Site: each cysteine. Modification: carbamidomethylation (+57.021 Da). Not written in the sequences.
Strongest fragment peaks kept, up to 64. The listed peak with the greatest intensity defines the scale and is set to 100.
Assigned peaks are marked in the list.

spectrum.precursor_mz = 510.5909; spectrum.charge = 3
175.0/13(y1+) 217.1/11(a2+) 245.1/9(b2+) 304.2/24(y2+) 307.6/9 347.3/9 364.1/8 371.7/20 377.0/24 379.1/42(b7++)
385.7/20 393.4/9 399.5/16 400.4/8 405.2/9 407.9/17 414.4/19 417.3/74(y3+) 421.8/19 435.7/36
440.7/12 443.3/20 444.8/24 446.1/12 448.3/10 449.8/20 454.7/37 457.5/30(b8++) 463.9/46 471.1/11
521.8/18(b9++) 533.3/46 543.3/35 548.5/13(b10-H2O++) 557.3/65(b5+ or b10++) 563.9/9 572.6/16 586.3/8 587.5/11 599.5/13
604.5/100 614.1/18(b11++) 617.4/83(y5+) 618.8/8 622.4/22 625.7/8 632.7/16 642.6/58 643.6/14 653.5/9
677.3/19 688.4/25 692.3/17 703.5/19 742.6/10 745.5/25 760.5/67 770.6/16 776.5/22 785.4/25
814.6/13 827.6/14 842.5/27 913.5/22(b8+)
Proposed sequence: EDQLAAEREALER 90%
Modifications: none
Monoisotopic mass: 1528.7481 Da
Explained intensity: 28%
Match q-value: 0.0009
Measured neutral mass: 1528.751 Da

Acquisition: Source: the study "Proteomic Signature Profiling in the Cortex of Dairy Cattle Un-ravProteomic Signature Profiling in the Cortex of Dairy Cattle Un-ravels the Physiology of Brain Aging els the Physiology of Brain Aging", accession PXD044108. This sample is of Bos taurus origin. Sample details: material: brain cortex; health: healthy; treatment: aged (16-24 years). Digest: trypsin. Fragmentation by CID; spectra measured on LTQ Orbitrap. Low-resolution MS/MS; allow 0.5 m/z on fragment masses.